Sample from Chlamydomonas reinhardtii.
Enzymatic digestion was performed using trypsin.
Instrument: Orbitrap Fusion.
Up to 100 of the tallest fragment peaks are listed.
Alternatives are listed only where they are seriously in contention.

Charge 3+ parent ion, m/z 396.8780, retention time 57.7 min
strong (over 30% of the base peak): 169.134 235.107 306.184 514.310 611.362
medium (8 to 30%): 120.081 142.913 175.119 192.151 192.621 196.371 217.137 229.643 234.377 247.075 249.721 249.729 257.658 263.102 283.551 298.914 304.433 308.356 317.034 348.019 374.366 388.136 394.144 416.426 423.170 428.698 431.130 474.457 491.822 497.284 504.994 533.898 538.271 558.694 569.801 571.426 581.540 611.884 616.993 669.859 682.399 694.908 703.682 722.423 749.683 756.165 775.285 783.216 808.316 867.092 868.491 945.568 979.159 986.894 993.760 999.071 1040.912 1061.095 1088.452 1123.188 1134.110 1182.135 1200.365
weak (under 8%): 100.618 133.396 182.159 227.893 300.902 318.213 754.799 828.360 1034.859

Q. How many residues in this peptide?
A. Residue count: 10.

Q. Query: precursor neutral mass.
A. Mass (neutral) 1187.612 Da, computed as (m/z − 1.00728) × 3.

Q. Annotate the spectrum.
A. 611.362 = y5 | 306.184 = y5 2+ | 514.310 = y4 | 120.081 = imm F | 682.399 = y6 | 217.137 = a2 | 175.119 = y1 | 257.658 = y4 2+ | 497.284 = y4-NH3 | 394.144 = MDF internal | 538.271 = y9 2+

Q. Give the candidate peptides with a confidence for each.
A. LMDFAPPNKR 0.99

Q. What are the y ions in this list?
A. y1, y4, y5, y6 and y9.

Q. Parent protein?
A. Uncharacterized protein (CHLRE_06g298350v5, A8IP37), residues 225 to 234.

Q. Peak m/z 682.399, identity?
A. The ion observed at m/z 682.399 is y6. It represents the last 6 residues (APPNKR), charge 1+.